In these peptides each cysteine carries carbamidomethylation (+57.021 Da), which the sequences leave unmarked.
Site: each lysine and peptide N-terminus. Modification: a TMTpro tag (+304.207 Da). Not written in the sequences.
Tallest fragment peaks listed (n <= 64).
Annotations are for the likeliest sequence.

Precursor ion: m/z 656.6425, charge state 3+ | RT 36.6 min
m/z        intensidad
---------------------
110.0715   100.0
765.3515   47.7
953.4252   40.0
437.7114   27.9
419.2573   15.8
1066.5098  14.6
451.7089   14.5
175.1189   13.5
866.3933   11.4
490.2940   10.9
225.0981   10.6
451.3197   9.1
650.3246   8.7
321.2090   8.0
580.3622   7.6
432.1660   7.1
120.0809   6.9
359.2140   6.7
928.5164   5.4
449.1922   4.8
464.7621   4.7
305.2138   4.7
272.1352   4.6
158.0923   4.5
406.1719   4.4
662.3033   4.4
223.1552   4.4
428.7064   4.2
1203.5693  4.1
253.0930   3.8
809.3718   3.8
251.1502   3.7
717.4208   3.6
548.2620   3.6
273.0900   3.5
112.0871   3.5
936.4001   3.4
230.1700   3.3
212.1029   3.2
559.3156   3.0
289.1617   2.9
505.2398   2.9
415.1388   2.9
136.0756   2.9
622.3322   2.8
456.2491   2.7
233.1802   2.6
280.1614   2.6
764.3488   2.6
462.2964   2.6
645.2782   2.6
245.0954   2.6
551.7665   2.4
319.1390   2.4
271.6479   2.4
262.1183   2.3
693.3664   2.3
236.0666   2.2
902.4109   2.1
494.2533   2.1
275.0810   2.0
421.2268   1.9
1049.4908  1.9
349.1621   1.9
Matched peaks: y1 at 175.1189, y2 at 289.1617, y3 at 449.1922, y3++ at 225.0981, y4 at 548.2620, y5 at 662.3033, y6 at 809.3718, y7 at 866.3933, y8 at 953.4252, y9 at 1066.5098, y10 at 1203.5693, b1 at 419.2573, b2 at 490.2940, b3 at 650.3246, b4 at 765.3515, b5 at 902.4109, b5++ at 451.7089, b7++ at 551.7665, y1-NH3 at 158.0923, y2-NH3 at 272.1352, y3-NH3 at 432.1660, y5-NH3 at 645.2782, y8-NH3 at 936.4001, y9-NH3 at 1049.4908, a2 at 462.2964, a3 at 622.3322, HL-CO internal at 223.1552, HL internal at 251.1502, DH internal at 253.0930, FN internal at 262.1183, CN internal at 275.0810, GFN internal at 319.1390, SGFN internal at 406.1719, immonium H at 110.0715, immonium R-NH3 at 112.0871, immonium F at 120.0809, intact tag at 305.2138
Likeliest peptide: NACDHLSGFNVCNR
Reliability: 99%
PTMs: only the fixed ones | Formula: C74[13C]7H127N25[15N]2O26S2 | Precursor error: -0.3 ppm | Explained intensity: 75%

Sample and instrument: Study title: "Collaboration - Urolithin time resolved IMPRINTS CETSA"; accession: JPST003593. Sample origin: Homo sapiens. Time-resolved IMPRINTS-CETSA was used to profile changes in protein thermal stability and abundance in HEK293 cells treated with urolithin. Cells from three biological replicates treated with DMSO or urolithin for 30 min, 2 h, 6 h and 12 h were heated and multiplexed with TMT16 labels, and each multiplex was fractionated before LC-MS. Experimental condition: strain: HEK293; material: cells; fraction: 8. Proteins were digested with trypsin. Instrument: Q Exactive; fragmentation: HCD.